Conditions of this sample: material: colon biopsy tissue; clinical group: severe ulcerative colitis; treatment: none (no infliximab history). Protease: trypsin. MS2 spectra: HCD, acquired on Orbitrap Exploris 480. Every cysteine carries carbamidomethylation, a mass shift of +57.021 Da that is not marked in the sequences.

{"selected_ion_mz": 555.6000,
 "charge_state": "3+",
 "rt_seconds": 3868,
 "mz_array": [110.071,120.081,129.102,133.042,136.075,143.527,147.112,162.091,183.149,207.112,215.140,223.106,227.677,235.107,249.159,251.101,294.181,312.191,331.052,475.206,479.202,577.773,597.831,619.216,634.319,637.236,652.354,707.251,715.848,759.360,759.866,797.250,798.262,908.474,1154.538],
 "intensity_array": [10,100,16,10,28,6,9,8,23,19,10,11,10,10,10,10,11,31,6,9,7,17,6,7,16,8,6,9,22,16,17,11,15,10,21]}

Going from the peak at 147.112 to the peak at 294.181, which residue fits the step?
The two peaks differ by 147.069; this matches phenylalanine (F), residue mass 147.068.

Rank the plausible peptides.
FSYIDMDKELEFK, 99%

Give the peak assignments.
120.081 (Imm-F), 129.102 (y1-H2O), 136.075 (Imm-Y), 147.112 (y1), 207.112 (a2), 223.106 (internal-SY-CO), 235.107 (b2), 251.101 (internal-SY), 294.181 (y2), 577.773 (y9(2+)), 634.319 (y10(2+)), 715.848 (y11(2+)), 759.360 (y12(2+)), 759.866 (y12(2+) 13C), 908.474 (y7), 1154.538 (y9)

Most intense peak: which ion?
The signal at m/z 120.081 corresponds to Imm-F, namely the immonium ion of phenylalanine.